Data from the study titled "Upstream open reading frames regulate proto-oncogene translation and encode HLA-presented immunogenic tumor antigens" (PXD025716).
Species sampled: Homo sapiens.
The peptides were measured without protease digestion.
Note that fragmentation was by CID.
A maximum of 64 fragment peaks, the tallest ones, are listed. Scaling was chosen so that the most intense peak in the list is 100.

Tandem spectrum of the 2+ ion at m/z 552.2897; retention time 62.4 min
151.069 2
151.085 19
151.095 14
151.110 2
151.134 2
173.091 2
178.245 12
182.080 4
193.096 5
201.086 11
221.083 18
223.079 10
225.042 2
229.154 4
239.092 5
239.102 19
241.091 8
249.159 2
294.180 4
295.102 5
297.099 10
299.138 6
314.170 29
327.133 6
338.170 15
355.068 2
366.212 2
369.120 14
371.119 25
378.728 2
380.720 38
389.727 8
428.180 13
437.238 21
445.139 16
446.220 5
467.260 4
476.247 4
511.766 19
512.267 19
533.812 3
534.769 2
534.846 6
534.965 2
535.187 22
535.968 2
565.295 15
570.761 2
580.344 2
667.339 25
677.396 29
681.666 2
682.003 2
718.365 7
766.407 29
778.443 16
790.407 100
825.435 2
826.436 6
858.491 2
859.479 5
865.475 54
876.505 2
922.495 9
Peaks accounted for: 790.407 = y7, 865.475 = b8, 314.170 = b3, 766.407 = b7, 667.339 = b6, 437.238 = y4, 239.102 = y2, 338.170 = y3, 565.295 = y5, 201.086 = b2, 922.495 = b9, 182.080 = y1, 173.091 = a2
Peptide candidates:
* AEIPQQVVGY [near certain, 99%]
Modifications: none
Bond coverage: 7 of 9
Organism: Homo sapiens
Order not shown by the fragments: A1-E2, P4-Q5
Likely interfering peptide: YYTPITPHL, charge 2, m/z 552.79; its peaks: 327.133 = b2, 366.212 = y3, 428.180 = b3, 467.260 = y4, 580.344 = y5, 677.396 = y6, 778.443 = y7